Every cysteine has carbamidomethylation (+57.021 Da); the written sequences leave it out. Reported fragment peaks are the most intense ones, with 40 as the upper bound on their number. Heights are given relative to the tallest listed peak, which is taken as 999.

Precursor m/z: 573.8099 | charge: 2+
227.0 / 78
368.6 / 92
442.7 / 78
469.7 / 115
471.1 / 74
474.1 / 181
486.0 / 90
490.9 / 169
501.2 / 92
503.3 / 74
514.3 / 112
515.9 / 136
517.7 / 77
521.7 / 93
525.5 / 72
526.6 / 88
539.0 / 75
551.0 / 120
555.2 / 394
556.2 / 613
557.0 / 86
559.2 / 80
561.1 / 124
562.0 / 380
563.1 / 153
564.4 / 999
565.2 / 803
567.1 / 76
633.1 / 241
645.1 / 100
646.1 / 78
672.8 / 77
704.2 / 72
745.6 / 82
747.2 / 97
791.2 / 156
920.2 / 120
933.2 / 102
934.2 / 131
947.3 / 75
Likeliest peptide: LLESAAAQTSR - 99%
Modified residues: none
Chemical formula: C47H83N15O18
Monoisotopic mass: 1145.6041 Da
Protein match: AP-4 complex subunit epsilon (KP509_09G002800, A0A8T2U1Q9)
Position in protein: 320-330
Peaks accounted for:
mz,ion
227.0,b2+
474.1,y4-NH3+
490.9,y4+
514.3,b5+
562.0,y5+
563.1,y5+ isotope
564.4,prec-H2O++
567.1,b6-H2O+
633.1,y6+
704.2,y7+
791.2,y8+
920.2,y9+

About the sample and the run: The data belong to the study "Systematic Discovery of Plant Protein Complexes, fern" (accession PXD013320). The specimen is from Ceratopteris richardii. Sample conditions: run type: fraction series; material: frond extract; extract: native extract, size exclusion chromatography. The protease here was trypsin. Mass spectrometer: Orbitrap Fusion. Fragment masses are of low resolution, good to about 0.5 m/z.